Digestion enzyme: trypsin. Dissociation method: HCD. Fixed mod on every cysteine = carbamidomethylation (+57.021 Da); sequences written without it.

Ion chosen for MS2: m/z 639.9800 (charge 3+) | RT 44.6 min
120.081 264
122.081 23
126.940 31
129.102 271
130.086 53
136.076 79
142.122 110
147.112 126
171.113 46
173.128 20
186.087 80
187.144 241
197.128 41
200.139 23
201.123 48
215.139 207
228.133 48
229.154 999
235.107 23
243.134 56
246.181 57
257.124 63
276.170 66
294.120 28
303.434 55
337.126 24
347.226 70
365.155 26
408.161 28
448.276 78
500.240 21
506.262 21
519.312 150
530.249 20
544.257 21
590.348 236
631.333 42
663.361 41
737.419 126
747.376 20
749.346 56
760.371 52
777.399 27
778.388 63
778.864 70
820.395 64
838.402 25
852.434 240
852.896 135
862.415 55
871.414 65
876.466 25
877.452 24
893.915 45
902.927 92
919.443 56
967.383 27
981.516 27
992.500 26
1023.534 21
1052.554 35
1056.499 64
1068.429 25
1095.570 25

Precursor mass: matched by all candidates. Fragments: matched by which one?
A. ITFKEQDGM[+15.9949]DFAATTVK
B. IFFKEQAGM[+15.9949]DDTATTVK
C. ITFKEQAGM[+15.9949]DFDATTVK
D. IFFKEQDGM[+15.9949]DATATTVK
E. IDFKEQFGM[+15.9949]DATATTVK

Choice A, ITFKEQDGM[+15.9949]DFAATTVK.

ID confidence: confident
Assignments: 120.081 immonium F | 129.102 y1-H2O | 130.086 y1-NH3 | 147.112 y1 | 173.128 TV-CO internal | 187.144 a2 | 197.128 b2-H2O | 201.123 TV internal | 215.139 b2 | 229.154 y2-NH3 | 246.181 y2 | 276.170 FK internal | 347.226 y3 | 448.276 y4 | 500.240 y9++ | 506.262 TFKE internal | 519.312 y5 | 590.348 y6 | 737.419 y7 | 778.864 y14++ | 852.434 y8 | 862.415 b7 | 893.915 y16-H2O++ | 902.927 y16++ | 919.443 b8 | 992.500 y10-CH4SO | 1056.499 y10